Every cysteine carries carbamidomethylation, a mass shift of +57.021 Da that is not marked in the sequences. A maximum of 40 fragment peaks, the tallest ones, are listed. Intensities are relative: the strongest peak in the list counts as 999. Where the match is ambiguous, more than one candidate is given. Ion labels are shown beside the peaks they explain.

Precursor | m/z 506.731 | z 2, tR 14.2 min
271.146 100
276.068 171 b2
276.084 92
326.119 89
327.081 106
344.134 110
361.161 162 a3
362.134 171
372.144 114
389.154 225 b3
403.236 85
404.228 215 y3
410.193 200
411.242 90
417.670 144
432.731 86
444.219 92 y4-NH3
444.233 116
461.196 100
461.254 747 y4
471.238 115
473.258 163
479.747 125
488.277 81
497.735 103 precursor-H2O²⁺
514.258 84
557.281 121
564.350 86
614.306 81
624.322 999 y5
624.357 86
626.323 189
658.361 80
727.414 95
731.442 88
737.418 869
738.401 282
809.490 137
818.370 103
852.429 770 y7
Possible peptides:
  CDLYGQTR [99%]
Formula: C41H65N13O15S
Theoretical neutral mass: 1011.4444 Da
Share of listed intensity explained: 44%
Cleavages seen: 5 of 7
Stretches of unproven order: Q6-R8

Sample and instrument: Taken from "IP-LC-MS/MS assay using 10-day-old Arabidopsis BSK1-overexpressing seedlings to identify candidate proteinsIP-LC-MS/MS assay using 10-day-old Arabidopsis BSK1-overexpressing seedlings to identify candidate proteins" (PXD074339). The specimen is from Arabidopsis thaliana. Sample conditions: material: seedlings; time: 10 days; extract: anti-GFP immunoprecipitation. Cleaved with trypsin. Spectra were acquired by CID fragmentation; the instrument was timsTOF Pro.